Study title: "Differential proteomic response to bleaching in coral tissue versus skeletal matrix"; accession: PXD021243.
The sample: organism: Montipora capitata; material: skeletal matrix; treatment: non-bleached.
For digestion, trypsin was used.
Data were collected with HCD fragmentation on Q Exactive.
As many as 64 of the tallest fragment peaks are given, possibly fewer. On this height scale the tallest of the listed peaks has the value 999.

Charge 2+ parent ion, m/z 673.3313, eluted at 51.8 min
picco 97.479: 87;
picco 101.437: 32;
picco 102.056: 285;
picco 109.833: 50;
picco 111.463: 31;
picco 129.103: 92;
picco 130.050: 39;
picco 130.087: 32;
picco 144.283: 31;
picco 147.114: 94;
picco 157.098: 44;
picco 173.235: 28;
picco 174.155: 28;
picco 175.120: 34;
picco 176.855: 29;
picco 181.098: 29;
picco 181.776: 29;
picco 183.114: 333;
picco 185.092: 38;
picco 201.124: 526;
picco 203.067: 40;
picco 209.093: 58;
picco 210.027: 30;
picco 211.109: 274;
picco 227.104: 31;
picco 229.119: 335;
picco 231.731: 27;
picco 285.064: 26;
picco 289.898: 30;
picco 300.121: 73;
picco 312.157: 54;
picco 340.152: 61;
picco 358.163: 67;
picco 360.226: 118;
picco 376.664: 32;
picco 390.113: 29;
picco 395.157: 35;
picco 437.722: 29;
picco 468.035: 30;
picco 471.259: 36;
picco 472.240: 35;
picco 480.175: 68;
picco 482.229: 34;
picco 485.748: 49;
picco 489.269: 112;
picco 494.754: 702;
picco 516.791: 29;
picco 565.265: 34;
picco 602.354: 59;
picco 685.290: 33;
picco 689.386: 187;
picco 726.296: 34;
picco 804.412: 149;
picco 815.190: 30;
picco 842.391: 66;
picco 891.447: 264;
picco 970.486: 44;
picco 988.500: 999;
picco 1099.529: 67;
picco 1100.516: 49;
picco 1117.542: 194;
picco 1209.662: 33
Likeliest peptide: EVEPSDSIENVK 50%; EVEPSDSLENVK 50%
Marked peaks (first sequence):
147.114	y1 +K
360.226	y3 +NV
489.269	y4 +E
602.354	y5 +I
689.386	y6 +S
804.412	y7 +D
891.447	y8 +S
988.500	y9 +P
494.754	y9^2
1117.542	y10 +E
229.119	b2 +EV
358.163	b3 +E
129.103	y1-H2O
130.087	y1-NH3
471.259	y4-H2O
472.240	y4-NH3
970.486	y9-H2O
485.748	y9-H2O^2
1099.529	y10-H2O
1100.516	y10-NH3
211.109	b2-H2O
340.152	b3-H2O
726.296	b7-H2O
102.056	a1
201.124	a2
157.098	int PS-CO
185.092	int PS
203.067	int SD
209.093	int EP-H2O
227.104	int EP
300.121	int PSD